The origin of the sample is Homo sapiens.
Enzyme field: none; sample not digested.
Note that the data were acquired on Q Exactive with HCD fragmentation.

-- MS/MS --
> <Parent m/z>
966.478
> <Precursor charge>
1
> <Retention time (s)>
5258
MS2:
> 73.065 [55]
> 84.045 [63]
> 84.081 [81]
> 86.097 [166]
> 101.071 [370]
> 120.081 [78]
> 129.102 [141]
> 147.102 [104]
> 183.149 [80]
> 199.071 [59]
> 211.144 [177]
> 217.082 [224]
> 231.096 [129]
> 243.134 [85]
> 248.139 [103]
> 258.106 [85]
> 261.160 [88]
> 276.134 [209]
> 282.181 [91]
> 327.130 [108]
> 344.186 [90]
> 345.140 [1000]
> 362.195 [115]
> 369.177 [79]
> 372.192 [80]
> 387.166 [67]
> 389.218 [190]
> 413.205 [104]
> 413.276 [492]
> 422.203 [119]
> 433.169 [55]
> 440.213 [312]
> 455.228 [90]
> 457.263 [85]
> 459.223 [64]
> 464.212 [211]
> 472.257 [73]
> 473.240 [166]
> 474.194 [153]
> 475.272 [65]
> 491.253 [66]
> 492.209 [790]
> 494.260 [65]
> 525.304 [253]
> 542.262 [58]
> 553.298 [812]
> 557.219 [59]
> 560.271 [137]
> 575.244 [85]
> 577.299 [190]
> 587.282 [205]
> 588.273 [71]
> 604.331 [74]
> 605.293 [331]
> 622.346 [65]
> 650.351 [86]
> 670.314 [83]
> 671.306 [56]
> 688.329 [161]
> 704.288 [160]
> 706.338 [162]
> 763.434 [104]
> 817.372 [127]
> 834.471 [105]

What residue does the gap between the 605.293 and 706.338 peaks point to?
That is a gap of 101.045, so it matches threonine (T) (residue mass 101.048).

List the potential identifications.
{"SEQFLTEL": "confident, 99%"}

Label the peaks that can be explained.
y3 = 362.195; y4 = 475.272; y5 = 622.346; b2 = 217.082; b3 = 345.140; b4 = 492.209; b5 = 605.293; b6 = 706.338; y2-H2O = 243.134; y4-H2O = 457.263; y5-H2O = 604.331; b4-H2O = 474.194; b5-H2O = 587.282; b6-H2O = 688.329; b7-H2O = 817.372; a4 = 464.212; a5 = 577.299; internal QFL = 389.218; internal FLTE = 491.253; E-H2O immonium = 84.045; L/I immonium = 86.097; Q immonium = 101.071; F immonium = 120.081

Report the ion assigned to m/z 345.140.
Peak at m/z 345.140, assigned b3: the first 3 residues (SEQ), charge 1+.

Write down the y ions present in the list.
y3, y4 and y5.

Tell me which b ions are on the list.
b2, b3, b4, b5 and b6.

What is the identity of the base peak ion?
Peak at m/z 345.140, assigned b3: the first 3 residues (SEQ), charge 1+.